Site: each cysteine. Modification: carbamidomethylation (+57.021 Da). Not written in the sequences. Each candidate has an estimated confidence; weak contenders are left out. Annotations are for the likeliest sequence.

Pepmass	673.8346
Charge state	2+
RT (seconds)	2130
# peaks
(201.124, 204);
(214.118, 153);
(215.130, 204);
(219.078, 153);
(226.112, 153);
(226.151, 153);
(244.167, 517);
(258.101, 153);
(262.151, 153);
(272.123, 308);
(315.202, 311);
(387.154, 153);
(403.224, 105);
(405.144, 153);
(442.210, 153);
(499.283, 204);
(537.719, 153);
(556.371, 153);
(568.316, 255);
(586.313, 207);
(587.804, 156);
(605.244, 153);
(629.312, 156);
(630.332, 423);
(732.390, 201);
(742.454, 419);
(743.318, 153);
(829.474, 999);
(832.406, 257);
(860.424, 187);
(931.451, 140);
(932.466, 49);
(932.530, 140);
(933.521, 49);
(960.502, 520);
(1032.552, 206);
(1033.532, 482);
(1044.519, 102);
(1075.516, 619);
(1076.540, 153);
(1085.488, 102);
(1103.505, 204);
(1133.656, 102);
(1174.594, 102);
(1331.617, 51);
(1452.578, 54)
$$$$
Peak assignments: 829.47 is y8, 960.50 is y9, 244.17 is y2, 742.45 is y7, 315.20 is y3, 272.12 is b3, 1103.51 is b11, 587.80 is y11^2, 387.15 is b4, 405.14 is internal MSGE, 556.37 is y5, 1085.49 is b11-H2O, 1174.59 is y11
Rank 1: GDVDMSGELKAPK
How sure: firm
Other candidates: none
PTMs: none | Elemental formula: C56H95N15O21S | Theoretical neutral mass: 1345.6548 Da | Share of listed intensity explained: 40% | Protein: PDZ domain-containing protein (A0A8K9UTV0)

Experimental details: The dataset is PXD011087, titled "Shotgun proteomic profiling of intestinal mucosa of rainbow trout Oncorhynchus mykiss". Material from Oncorhynchus mykiss was analysed. Sample details: material: posterior intestinal mucosa; treatment: Yersinia ruckeri biotype 1 (CSF007-82) bath exposure; time: 3 days post exposure; extract: FASP tryptic digest. Proteins were subjected to digestion with trypsin. Note that the instrument was TripleTOF 5600.